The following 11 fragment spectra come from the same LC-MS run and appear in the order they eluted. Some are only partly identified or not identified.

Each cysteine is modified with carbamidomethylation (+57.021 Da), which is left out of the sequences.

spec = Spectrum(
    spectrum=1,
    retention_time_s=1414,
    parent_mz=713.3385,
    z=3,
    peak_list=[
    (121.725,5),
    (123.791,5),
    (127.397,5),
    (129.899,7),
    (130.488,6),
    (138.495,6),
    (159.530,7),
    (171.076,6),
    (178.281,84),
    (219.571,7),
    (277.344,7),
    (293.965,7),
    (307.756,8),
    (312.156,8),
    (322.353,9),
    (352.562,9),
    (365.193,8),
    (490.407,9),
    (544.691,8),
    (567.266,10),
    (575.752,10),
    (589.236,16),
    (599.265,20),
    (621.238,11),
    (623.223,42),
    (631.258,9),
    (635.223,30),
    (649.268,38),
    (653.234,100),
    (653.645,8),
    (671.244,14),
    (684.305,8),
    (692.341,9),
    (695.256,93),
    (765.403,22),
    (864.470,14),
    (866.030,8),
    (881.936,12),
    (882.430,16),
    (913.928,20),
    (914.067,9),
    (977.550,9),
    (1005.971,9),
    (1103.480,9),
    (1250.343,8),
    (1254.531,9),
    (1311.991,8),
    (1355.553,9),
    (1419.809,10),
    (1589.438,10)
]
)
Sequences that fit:
1. VPDPQM(ox)SM(ox)ENLVESKHHK (0.90)
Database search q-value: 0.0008
Ions assigned:
765.403 y6
864.470 y7
977.550 y8
913.928 y15++
312.156 b3
684.305 b6
881.936 y15-CH4SO++
882.430 y15-CH4SO++ M+1

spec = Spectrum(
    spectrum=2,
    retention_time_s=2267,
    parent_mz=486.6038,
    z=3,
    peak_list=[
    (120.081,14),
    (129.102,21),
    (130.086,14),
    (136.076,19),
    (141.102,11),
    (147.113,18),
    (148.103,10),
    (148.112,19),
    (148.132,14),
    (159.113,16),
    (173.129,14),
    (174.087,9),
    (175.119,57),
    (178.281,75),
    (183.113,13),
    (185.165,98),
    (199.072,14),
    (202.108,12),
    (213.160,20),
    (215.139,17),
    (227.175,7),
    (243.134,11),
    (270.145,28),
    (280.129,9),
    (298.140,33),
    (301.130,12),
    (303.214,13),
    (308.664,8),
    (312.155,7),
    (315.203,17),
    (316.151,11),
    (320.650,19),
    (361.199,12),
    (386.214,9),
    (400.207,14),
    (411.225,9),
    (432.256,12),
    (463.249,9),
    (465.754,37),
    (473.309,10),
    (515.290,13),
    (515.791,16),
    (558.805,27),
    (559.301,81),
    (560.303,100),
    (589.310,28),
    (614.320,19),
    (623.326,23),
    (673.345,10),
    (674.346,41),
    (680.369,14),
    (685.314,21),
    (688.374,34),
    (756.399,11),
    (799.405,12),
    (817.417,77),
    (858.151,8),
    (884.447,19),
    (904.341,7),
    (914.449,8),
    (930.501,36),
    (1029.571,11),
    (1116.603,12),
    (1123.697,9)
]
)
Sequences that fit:
1. VLESVIEQEQKR (0.98)
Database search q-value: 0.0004
Ions assigned:
175.119 y1
303.214 y2
688.374 y5
817.417 y6
930.501 y7
465.754 y7++
1029.571 y8
515.290 y8++
1116.603 y9
558.805 y9++
623.326 y10++
213.160 b2
799.405 y6-H2O
400.207 y6-H2O++
614.320 y10-H2O++
411.225 b4-H2O
185.165 a2
298.140 internal ESV-H2O
316.151 internal ESV
515.791 y8++ M+1

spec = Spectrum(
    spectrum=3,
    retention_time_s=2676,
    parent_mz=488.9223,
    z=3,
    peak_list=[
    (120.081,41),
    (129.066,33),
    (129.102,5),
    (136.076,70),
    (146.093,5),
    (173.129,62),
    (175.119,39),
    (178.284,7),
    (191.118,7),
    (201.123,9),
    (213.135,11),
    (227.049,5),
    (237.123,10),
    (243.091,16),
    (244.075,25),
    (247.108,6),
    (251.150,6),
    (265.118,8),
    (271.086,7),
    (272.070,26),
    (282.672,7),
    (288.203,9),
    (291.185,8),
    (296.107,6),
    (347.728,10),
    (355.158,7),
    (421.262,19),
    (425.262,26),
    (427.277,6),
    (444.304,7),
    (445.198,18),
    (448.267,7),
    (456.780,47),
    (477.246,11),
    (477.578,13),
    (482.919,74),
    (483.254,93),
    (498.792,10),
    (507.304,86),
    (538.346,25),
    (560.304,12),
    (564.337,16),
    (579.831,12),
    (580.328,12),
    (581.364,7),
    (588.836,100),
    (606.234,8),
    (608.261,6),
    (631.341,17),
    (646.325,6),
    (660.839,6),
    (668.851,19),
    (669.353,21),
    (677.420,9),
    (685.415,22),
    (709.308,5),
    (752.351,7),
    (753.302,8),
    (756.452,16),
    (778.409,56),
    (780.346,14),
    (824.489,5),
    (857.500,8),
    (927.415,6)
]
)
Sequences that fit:
1. QCYTAFLHLRR (0.99)
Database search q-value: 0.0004
Ions assigned:
175.119 y1
444.304 y3
581.364 y4
291.185 y4++
347.728 y5++
421.262 y6++
456.780 y7++
507.304 y8++
588.836 y9++
668.851 y10++
427.277 y3-NH3
564.337 y4-NH3
282.672 y4-NH3++
677.420 y5-NH3
824.489 y6-NH3
448.267 y7-NH3++
498.792 y8-NH3++
579.831 y9-H2O++
580.328 y9-NH3++
271.086 b2-H2O
272.070 b2-NH3
606.234 b5-H2O
753.302 b6-H2O
482.919 precursor-H2O+++
237.123 internal YT-CO
247.108 internal YT-H2O
251.150 internal LH
265.118 internal YT
120.081 F immonium
136.076 Y immonium
483.254 precursor-H2O+++ M+1
669.353 y10++ M+1

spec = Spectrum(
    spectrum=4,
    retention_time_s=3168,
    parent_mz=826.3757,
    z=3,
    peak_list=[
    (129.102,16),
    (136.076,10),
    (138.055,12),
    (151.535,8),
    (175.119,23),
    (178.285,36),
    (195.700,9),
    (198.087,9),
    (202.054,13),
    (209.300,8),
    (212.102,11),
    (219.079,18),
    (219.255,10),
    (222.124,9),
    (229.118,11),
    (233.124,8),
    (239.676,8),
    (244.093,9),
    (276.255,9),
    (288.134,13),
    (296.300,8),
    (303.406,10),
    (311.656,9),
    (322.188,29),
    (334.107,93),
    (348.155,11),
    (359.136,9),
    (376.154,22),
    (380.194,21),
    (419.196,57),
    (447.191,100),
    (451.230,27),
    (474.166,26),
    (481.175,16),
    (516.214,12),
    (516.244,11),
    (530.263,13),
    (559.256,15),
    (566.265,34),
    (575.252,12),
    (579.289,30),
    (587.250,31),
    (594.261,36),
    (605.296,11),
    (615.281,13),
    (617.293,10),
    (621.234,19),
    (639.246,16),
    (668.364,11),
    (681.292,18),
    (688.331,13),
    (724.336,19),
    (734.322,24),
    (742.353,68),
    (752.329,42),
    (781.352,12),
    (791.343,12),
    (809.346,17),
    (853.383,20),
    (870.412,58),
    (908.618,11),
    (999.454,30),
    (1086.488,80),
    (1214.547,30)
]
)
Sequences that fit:
1. LNKEM(ox)VEGMGGTQSEQYQEFR (0.70)
2. LNKEMVEGM(ox)GGTQSEQYQEFR (0.30)
The peaks do not settle the modification site.
Ions assigned (top candidate):
175.119 y1
322.188 y2
451.230 y3
579.289 y4
742.353 y5
870.412 y6
999.454 y7
1086.488 y8
1214.547 y9
809.346 y14++
724.336 y5-H2O
853.383 y6-NH3
615.281 b5-NH3
376.154 internal EM(ox)V
136.076 Y immonium

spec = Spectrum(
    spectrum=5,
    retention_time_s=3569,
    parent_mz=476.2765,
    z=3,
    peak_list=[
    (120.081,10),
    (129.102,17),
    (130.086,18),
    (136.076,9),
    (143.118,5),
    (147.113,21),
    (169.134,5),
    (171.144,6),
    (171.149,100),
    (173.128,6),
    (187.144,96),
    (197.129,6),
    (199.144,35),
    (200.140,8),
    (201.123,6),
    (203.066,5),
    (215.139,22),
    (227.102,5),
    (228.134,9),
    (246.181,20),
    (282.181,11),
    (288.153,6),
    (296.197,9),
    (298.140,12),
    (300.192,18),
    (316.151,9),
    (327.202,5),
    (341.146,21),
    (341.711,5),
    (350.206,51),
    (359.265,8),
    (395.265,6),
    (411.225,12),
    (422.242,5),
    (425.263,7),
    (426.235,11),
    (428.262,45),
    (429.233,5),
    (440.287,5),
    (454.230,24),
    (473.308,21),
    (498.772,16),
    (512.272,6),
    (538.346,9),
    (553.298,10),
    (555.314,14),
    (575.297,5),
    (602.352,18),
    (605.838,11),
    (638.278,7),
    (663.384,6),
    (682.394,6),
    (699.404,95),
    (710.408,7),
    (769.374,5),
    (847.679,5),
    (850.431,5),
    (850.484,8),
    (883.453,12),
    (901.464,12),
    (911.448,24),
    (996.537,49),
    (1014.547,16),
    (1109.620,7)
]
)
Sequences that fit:
1. VVTLLSDPENIVK (0.99)
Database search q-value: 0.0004
Ions assigned:
147.113 y1
246.181 y2
359.265 y3
473.308 y4
602.352 y5
699.404 y6
350.206 y6++
901.464 y8
1014.547 y9
199.144 b2
300.192 b3
129.102 y1-H2O
130.086 y1-NH3
883.453 y8-H2O
996.537 y9-H2O
498.772 y9-H2O++
1109.620 y10-H2O
555.314 y10-H2O++
605.838 y11-H2O++
282.181 b3-H2O
395.265 b4-H2O
710.408 b7-H2O
171.149 a2
173.128 internal VT-CO
187.144 internal TL-CO
197.129 internal TL-H2O
200.140 internal NI-CO
201.123 internal VT
203.066 internal SD
215.139 internal TL
227.102 internal PE
228.134 internal NI
298.140 internal LSD-H2O
316.151 internal LSD
327.202 internal NIV
341.146 internal PEN
429.233 internal LLSD
454.230 internal PENI
553.298 internal PENIV

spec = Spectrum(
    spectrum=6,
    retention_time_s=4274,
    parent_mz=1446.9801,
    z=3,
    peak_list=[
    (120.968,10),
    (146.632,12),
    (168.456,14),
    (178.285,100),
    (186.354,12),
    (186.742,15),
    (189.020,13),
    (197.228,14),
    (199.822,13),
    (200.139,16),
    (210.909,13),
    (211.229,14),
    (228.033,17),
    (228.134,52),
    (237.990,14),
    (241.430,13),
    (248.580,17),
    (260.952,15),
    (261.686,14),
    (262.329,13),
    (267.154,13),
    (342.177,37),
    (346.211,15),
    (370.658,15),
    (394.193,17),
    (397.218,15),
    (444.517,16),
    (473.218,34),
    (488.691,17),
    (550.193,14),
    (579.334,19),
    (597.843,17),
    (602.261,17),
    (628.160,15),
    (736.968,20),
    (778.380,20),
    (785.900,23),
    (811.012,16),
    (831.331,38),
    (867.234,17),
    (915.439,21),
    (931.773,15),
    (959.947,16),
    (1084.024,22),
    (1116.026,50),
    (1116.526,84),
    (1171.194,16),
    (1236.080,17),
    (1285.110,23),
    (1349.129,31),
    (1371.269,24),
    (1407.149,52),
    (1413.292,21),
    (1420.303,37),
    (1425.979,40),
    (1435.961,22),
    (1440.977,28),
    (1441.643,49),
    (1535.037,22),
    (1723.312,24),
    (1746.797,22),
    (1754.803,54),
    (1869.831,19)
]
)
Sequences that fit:
1. NLNMENDPNNEEIDEVTHPNGNYDTELQALHEM(ox)VQQK (0.90)
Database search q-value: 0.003
Ions assigned:
778.380 y6
915.439 y7
785.900 y13++
1116.026 y19++
1349.129 y23++
1754.803 y30++
1371.269 y35+++
228.134 b2
342.177 b3
473.218 b4
602.261 b5
831.331 b7
1084.024 y19-CH4SO++
200.139 a2
1440.977 precursor-H2O+++
1116.526 y19++ M+1

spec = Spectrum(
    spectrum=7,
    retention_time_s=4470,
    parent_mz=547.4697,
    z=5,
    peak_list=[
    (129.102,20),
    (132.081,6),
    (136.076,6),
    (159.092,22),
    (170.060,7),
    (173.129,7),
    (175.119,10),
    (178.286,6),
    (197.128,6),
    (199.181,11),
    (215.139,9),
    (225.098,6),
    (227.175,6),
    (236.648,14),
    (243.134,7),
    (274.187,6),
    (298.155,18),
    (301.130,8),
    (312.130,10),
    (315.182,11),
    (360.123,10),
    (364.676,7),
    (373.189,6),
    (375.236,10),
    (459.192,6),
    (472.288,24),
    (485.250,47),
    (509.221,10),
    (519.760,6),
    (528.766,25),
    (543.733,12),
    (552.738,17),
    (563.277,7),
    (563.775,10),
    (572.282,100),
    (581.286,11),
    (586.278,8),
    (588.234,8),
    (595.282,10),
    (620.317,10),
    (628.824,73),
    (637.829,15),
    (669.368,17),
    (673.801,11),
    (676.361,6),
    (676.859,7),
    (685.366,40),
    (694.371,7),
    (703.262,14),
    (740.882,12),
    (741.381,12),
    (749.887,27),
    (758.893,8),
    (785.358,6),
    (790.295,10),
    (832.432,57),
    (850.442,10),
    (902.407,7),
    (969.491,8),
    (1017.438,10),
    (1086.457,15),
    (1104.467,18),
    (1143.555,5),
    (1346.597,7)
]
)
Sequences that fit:
1. WKPM(ox)DVEDSLELLSSHYTNPTVR (0.99)
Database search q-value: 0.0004
Ions assigned:
175.119 y1
274.187 y2
375.236 y3
472.288 y4
236.648 y4++
850.442 y7
581.286 y10++
637.829 y11++
694.371 y12++
758.893 y13++
315.182 b2
902.407 b7
1017.438 b8
509.221 b8++
1104.467 b9
552.738 b9++
1346.597 b11
673.801 b11++
669.368 y6-H2O
832.432 y7-H2O
969.491 y8-H2O
485.250 y8-H2O++
528.766 y9-H2O++
1143.555 y10-H2O
572.282 y10-H2O++
628.824 y11-H2O++
685.366 y12-H2O++
749.887 y13-H2O++
298.155 b2-NH3
1086.457 b9-H2O
543.733 b9-H2O++
199.181 internal LL-CO
215.139 internal LE-CO
225.098 internal SH
227.175 internal LL
243.134 internal LE
301.130 internal HY
312.130 internal SSH
360.123 internal PM(ox)D
373.189 internal KPM(ox)
459.192 internal PM(ox)DV
588.234 internal PM(ox)DVE
703.262 internal PM(ox)DVED
136.076 Y immonium
159.092 W immonium

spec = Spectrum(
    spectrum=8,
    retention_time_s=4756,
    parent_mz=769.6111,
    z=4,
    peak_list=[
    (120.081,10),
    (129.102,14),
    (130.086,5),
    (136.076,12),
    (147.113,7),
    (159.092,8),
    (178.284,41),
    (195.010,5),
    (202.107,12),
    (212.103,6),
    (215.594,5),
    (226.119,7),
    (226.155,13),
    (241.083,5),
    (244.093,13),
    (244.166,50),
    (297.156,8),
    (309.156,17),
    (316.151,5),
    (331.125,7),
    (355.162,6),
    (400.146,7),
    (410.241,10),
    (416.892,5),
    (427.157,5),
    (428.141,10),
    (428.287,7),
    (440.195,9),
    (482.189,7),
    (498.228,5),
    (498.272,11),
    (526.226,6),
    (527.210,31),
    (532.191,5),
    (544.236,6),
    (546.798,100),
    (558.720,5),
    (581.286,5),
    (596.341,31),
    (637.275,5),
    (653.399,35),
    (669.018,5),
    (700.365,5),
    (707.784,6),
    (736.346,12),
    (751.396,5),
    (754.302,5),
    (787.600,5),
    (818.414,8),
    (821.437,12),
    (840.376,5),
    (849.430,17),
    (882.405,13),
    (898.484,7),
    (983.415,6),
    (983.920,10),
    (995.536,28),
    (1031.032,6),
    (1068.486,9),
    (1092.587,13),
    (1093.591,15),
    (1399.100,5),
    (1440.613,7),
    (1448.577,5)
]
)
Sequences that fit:
1. QDSNVNEEWKSM(ox)FGSLDPPNMPQALPK (0.90)
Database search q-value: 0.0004
Ions assigned:
147.113 y1
244.166 y2
428.287 y4
653.399 y6
898.484 y8
995.536 y9
498.272 y9++
1092.587 y10
546.798 y10++
244.093 b2
331.125 b3
544.236 b5
129.102 y1-H2O
130.086 y1-NH3
226.155 y2-H2O
427.157 b4-H2O
428.141 b4-NH3
526.226 b5-H2O
527.210 b5-NH3
983.415 b17-H2O++
212.103 internal PN
226.119 internal PQ
297.156 internal PQA
309.156 internal PPN
316.151 internal SLD
410.241 internal PQAL
440.195 internal PPNM
120.081 F immonium
159.092 W immonium
983.920 b17-H2O++ M+1
1093.591 y10 M+1

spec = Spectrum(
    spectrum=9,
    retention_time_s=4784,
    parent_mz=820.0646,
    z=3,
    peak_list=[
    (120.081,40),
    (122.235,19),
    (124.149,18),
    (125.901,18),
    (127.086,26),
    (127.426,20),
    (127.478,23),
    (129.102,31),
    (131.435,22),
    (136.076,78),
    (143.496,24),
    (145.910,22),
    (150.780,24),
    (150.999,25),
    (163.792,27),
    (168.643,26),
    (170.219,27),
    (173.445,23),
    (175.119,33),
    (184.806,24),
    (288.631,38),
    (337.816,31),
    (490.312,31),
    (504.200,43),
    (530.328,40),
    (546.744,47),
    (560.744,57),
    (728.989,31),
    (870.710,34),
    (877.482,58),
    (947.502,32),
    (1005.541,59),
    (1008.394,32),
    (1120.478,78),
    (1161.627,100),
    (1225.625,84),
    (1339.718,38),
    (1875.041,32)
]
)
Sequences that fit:
1. LGEM(ox)ERDCLIGYGASM(ox)LLLER (0.90)
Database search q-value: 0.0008
Ions assigned:
175.119 y1
530.328 y4
877.482 y7
1005.541 y9
1225.625 y11
504.200 b8++
1120.478 b9
560.744 b9++
1161.627 y11-CH4SO
136.076 Y immonium

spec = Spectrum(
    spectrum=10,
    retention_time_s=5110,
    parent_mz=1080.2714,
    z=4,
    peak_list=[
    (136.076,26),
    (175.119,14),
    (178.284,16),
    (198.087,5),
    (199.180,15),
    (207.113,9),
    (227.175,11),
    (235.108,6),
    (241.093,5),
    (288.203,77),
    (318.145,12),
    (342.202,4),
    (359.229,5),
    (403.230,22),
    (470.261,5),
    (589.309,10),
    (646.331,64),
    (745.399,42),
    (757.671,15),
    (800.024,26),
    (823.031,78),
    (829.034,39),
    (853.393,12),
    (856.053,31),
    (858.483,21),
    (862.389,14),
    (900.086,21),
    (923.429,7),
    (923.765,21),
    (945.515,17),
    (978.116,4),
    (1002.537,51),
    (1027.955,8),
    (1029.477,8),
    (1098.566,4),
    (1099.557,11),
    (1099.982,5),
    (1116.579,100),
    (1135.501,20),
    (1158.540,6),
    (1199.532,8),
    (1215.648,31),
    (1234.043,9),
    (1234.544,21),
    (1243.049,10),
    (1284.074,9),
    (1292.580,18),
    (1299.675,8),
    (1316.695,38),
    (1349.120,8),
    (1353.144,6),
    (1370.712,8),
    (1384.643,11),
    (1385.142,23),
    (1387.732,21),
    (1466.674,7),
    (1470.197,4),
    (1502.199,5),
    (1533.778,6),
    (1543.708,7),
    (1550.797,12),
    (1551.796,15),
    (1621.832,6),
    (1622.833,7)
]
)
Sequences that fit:
1. ILDQKEDGCVVDM(ox)HHFNSGAQSVLAYATVNGSLVGWDLR (0.98)
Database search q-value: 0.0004
Ions assigned:
175.119 y1
288.203 y2
403.230 y3
589.309 y4
646.331 y5
745.399 y6
858.483 y7
945.515 y8
1002.537 y9
1116.579 y10
1215.648 y11
1316.695 y12
1387.732 y13
1550.797 y14
1621.832 y15
227.175 b2
342.202 b3
470.261 b4
1158.540 b10
1027.955 b17++
1099.982 b19++
1135.501 b20++
1199.532 b21++
800.024 b21+++
1243.049 b22++
829.034 b22+++
1292.580 b23++
1349.120 b24++
1384.643 b25++
923.429 b25+++
1098.566 y10-H2O
1099.557 y10-NH3
1299.675 y12-NH3
1370.712 y13-NH3
1533.778 y14-NH3
1234.043 b22-H2O++
1234.544 b22-NH3++
1284.074 b23-NH3++
1543.708 b28-NH3++
199.180 a2
207.113 internal AY-CO
235.108 internal AY
136.076 Y immonium
923.765 b25+++ M+1
1385.142 b25++ M+1
1551.796 y14 M+1
1622.833 y15 M+1

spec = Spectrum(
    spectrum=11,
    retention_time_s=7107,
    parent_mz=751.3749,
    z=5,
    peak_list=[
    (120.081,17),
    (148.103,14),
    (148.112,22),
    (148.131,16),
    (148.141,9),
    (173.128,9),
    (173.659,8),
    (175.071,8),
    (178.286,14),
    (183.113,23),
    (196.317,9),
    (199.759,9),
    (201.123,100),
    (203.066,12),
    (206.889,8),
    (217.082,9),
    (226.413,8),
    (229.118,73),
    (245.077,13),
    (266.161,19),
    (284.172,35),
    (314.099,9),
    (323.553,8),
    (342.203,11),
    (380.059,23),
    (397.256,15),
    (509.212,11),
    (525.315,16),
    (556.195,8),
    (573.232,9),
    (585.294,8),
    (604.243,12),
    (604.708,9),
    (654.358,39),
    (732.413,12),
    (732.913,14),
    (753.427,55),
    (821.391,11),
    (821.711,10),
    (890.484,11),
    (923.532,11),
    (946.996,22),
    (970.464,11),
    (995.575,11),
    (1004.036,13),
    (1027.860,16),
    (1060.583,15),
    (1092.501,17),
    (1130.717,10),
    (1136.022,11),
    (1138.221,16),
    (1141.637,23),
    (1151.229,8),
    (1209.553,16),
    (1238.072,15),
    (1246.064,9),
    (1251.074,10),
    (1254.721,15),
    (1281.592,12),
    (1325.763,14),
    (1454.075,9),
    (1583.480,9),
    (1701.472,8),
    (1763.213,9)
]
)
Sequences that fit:
1. LDLSDEEAVHYM(ox)QSLIDESVHALFAAVVEQIHK (0.90)
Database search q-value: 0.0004
Ions assigned:
284.172 y2
397.256 y3
525.315 y4
654.358 y5
753.427 y6
923.532 y8
1141.637 y10
1254.721 y11
1325.763 y12
946.996 y17++
229.118 b2
342.203 b3
266.161 y2-H2O
201.123 a2
175.071 internal SD-CO
203.066 internal SD
217.082 internal ES
245.077 internal DE
120.081 F immonium

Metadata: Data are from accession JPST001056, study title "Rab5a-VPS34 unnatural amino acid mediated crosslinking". Taxon: Homo sapiens. Sample conditions: material: SDS-PAGE gel band of crosslinked product (~126 kDa); treatment: crosslinking with Rab5a(Q79L)-GTP carrying BrCO6K at position 84; crosslinking partner: VPS34 complex II. Proteolytic enzyme: trypsin. Data were collected on Orbitrap Fusion Lumos.